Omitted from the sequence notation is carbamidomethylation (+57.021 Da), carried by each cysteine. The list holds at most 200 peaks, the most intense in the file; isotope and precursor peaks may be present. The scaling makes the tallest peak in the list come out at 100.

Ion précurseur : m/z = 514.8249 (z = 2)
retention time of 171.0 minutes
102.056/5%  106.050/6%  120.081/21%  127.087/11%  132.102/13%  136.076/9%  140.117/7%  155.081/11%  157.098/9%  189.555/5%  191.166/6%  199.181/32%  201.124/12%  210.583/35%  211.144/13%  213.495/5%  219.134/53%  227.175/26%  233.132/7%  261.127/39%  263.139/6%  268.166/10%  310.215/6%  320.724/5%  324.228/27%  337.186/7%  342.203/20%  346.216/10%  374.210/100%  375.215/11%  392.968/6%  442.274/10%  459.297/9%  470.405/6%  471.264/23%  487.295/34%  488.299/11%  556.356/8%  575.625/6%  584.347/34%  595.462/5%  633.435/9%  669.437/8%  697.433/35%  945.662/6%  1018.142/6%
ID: M[Oxidation]LILPLIIS (0.99)
Modifications: oxidation on M1
Formula: C49H89N9O12S
Calculated mass: 1027.6351 Da
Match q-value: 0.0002
Protein match: Excitatory amino acid transporter 2 (SLC1A2, P43004)
Taxon: Homo sapiens
Precursor neutral mass: 1027.635 Da
Termini: one end was not made by the enzyme
Order taken from the database: M1-L2
Peak labels: y1 = 106.05 | LI-28 internal = 199.18 | y2-18 = 201.12 | LP internal = 211.14 | y2 = 219.13 | LI internal = 227.18 | a2 = 233.13 | b2 = 261.13 | b3-64 = 310.22 | ILP internal = 324.23 | a3 = 346.22 | b3 = 374.21 | b3 isotope = 375.22 | a4 = 459.30 | b4 = 487.30 | b4 isotope = 488.30 | a5 = 556.36 | b5 = 584.35 | b6-64 = 633.44 | a6 = 669.44 | b6 = 697.43

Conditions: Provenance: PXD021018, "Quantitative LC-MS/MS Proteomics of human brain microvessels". Taxon: Homo sapiens. Sample details: material: brain microvessels; extract: tryptic peptides (FASP). Digest: trypsin. Note that the data were acquired on Q Exactive HF with HCD fragmentation.